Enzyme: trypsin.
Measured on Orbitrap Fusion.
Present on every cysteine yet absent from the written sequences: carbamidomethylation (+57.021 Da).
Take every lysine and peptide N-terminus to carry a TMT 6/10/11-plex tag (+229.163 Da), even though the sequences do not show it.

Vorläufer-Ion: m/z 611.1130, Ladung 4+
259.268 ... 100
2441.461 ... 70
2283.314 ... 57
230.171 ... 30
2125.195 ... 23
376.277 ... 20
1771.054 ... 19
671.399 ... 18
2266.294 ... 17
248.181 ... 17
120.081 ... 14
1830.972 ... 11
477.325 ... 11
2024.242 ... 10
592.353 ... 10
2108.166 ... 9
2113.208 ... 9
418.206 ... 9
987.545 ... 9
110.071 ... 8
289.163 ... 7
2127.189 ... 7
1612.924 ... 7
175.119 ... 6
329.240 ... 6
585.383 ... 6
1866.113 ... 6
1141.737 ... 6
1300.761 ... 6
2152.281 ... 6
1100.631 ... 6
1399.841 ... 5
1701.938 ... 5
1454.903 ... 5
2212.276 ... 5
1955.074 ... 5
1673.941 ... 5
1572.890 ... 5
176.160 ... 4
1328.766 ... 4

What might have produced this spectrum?
1) VINDLKAELPKDENR (high)

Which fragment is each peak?
y(1) 175.119, tag ion 230.171, y(2) 289.163, b(1) 329.240, y(3) 418.206, b(4) 671.399, y(6) 987.545, y(7) 1100.631, b(6) 1141.737, b(9) 1454.903, y(11) 1771.054, b(12) 2024.242, y(14) 2113.208

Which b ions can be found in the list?
b1, b4, b6, b9 and b12.

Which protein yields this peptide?
Fe(3+)-citrate-binding protein YfmC (yfmC, O34348), residues 183 to 197.